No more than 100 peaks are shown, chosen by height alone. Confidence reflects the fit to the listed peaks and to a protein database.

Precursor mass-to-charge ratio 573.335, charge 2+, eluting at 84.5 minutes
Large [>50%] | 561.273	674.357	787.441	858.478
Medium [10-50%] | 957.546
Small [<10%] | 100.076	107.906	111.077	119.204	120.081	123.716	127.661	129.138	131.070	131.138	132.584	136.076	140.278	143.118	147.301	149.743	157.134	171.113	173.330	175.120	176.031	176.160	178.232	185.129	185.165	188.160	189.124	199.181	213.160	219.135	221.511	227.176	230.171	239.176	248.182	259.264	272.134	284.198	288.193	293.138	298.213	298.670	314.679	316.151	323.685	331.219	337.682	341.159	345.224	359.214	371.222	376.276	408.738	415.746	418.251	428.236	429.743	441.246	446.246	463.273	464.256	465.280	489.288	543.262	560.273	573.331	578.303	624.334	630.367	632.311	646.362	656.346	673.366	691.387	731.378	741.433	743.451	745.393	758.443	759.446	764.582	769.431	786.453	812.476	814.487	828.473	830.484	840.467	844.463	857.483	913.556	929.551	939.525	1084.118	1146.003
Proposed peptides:
* [TMT6plex]-ESDILAVIG, probability 0.99
Calculated mass: 1144.6542 Da | Share of listed intensity explained: 94% | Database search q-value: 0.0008 | Source protein: Co-chaperonin GroES (groES, P28599) | Position in protein: 86-94 | Taxon: Bacillus subtilis | Neutral mass: 1144.655 Da
Fragment ions:
b4: 674.357
b6: 858.478
b5: 787.441
b3: 561.273
b7: 957.546
y2: 189.124
a6: 830.484
a5: 759.446
a4: 646.362
VI-CO internal: 185.165
b1: 359.214
a7: 929.551
tag reporter: 129.138
b2: 446.246
whole tag: 230.171
VI internal: 213.160
tag reporter: 131.138
b6-H2O: 840.467
b5-H2O: 769.431
a1: 331.219
b3-H2O: 543.262
b4-H2O: 656.346
LA internal: 185.129
y2-H2O: 171.113
a2: 418.251
LA-CO internal: 157.134
y3: 288.193
LAV internal: 284.198
SDI internal: 316.151
IL-CO internal: 199.181
IL internal: 227.176
b2-H2O: 428.236
ILA internal: 298.213

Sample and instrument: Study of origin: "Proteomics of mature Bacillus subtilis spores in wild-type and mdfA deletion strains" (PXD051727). Source organism: Bacillus subtilis PY79. Recorded for this sample: strain: PY79; material: mature spores; extract: high pH reversed-phase peptide fraction; fraction: 2. Enzyme: trypsin. Measurements were performed with Orbitrap Fusion as the instrument.